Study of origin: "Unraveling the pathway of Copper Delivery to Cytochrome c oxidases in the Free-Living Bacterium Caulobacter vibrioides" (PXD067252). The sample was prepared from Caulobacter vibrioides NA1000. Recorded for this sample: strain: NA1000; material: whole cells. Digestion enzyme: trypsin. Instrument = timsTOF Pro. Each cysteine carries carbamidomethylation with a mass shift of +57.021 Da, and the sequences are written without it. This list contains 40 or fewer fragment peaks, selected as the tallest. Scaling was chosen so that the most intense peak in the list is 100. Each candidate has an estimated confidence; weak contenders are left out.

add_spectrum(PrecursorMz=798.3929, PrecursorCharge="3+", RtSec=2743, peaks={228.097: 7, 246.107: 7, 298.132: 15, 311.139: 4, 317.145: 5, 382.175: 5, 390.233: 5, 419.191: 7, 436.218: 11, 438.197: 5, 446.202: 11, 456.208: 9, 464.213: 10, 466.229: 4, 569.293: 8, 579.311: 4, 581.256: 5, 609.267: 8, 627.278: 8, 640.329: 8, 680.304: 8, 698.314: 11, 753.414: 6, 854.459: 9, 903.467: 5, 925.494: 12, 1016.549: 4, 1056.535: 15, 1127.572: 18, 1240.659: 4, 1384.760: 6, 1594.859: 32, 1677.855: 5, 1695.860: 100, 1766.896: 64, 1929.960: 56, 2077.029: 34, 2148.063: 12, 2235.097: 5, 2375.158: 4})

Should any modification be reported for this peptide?
No reportable modification.

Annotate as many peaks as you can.
b3-H2O at 228.097, b3 at 246.107, internal-FY at 311.139, b4 at 317.145, internal-AFY at 382.175, y3 at 390.233, a5 at 436.218, b5-H2O at 446.202, internal-PAESA at 456.208, b5 at 464.213, internal-PAESAI at 569.293, b6-H2O at 609.267, b6 at 627.278, b7-H2O at 680.304, b7 at 698.314, y6 at 753.414, y7 at 854.459, y8 at 925.494, y9 at 1056.535, y10 at 1127.572, y11 at 1240.659, y16-H2O at 1677.855, y16 at 1695.860, y17 at 1766.896, y18 at 1929.960, y19 at 2077.029, y20 at 2148.063, y21 at 2235.097

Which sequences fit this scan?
{"TGSAFYAPAESAIAMATSYLKDK": "high, 99%"}

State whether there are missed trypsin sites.
It contains 1, located after K21.

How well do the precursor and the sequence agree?
The calculated m/z is 798.3946, so the error is -2.2 ppm.

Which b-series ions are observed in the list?
b3, b4, b5, b6 and b7.

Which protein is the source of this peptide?
Malate dehydrogenase (mdh, B8GVT2), residues 228 to 250.